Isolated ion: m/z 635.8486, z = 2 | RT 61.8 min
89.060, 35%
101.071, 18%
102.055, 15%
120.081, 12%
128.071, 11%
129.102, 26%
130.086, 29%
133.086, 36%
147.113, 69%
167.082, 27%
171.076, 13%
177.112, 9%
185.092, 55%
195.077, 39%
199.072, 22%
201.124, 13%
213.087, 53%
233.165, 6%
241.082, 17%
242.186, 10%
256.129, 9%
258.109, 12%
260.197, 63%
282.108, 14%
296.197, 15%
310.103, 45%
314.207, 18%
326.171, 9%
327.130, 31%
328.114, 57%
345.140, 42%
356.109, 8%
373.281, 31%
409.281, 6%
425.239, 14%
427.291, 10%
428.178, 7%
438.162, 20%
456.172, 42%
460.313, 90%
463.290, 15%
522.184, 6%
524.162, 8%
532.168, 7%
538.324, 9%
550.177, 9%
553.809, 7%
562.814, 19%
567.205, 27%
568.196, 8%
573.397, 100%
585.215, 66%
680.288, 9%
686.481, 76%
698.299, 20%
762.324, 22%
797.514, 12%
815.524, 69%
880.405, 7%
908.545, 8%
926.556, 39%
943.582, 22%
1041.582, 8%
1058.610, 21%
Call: [Delta:H(2)C(2)]-EGDQEILSLLK
Reliability: 0.85
Not ruled out: none in contention
Modified residues: an acetaldehyde adduct on the N-terminus | Calculated monoisotopic mass: 1269.6816 Da | Precursor mass error: +0.8 ppm | Share of listed intensity explained: 75% | Cleavages seen: 9 of 10 | Protein match: Porphobilinogen deaminase (hemC, P73660) | Observed mass: 1269.683 Da | Residues the ladder does not order: E1-G2
Labelled peaks: 147.11 [y1]; 260.20 [y2]; 373.28 [y3]; 460.31 [y4]; 573.40 [y5]; 686.48 [y6]; 815.52 [y7]; 943.58 [y8]; 1058.61 [y9]; 213.09 [b2]; 328.11 [b3]; 456.17 [b4]; 585.22 [b5]; 698.30 [b6]; 129.10 [y1-H2O]; 130.09 [y1-NH3]; 242.19 [y2-H2O]; 797.51 [y7-H2O]; 926.56 [y8-NH3]; 463.29 [y8-H2O++]; 1041.58 [y9-NH3]; 195.08 [b2-H2O]; 310.10 [b3-H2O]; 438.16 [b4-H2O]; 567.21 [b5-H2O]; 680.29 [b6-H2O]; 880.41 [b8-H2O]; 128.07 [a1]; 185.09 [a2]; 428.18 [a4]; 201.12 [internal LS]; 258.11 [internal QE]; 296.20 [internal ILS-H2O]; 314.21 [internal ILS]; 427.29 [internal ILSL]; 101.07 [immonium Q]; 102.06 [immonium E]

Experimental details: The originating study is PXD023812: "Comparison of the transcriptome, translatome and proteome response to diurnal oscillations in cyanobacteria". Sample species: Synechocystis sp. PCC 6803 substr. GT-I. Sample conditions: strain: PCC 6803 substrain GT-I; material: cells; medium: BG-11; setting: turbidostat photobioreactor, artificial day-night light regime, 7% CO2. Proteolysis was carried out with trypsin. Fragment spectra were generated by HCD and measured on Q Exactive HF.